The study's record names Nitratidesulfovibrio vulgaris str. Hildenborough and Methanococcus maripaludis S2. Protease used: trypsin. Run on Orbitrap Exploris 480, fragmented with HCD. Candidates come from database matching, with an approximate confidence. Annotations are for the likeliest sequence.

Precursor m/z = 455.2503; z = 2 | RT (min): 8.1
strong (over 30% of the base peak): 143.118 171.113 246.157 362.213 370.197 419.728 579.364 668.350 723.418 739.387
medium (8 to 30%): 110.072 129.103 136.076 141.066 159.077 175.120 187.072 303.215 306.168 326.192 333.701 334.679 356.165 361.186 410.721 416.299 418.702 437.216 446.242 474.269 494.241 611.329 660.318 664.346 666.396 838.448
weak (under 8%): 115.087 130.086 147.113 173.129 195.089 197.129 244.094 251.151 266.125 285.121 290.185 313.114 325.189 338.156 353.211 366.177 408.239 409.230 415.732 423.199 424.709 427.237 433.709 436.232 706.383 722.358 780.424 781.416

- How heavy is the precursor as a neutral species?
  Neutral mass = 2 × (m/z − 1.00728) = 908.486 Da.

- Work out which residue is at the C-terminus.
  R = arginine.

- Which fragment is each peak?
  110.072: Imm-H
143.118: a2
159.077: int. DA-CO
171.113: b2
175.120: y1
187.072: int. DA
195.089: int. GH
246.157: y2
251.151: int. HL
266.125: int. AGH
306.168: y5 2+
334.679: y6 2+
361.186: y3
366.177: int. HLD
370.197: y7 2+
408.239: a5
419.728: y8 2+
423.199: int. GHLD
436.232: b5
437.216: int. HLDA
446.242: precursor-H2O 2+
474.269: y4
611.329: y5
664.346: b7
668.350: y6
722.358: y7-NH3
739.387: y7
838.448: y8

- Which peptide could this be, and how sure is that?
  1. AVAGHLDAR | 0.99

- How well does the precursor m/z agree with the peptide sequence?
  Referenced to the computed m/z of 455.2487, the error is +3.6 ppm.

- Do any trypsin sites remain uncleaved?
  The peptide contains none.

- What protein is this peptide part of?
  peptidoglycan lytic exotransglycosylase (DVU_0887, Q72DP2, Nitratidesulfovibrio vulgaris), residues 407 to 415.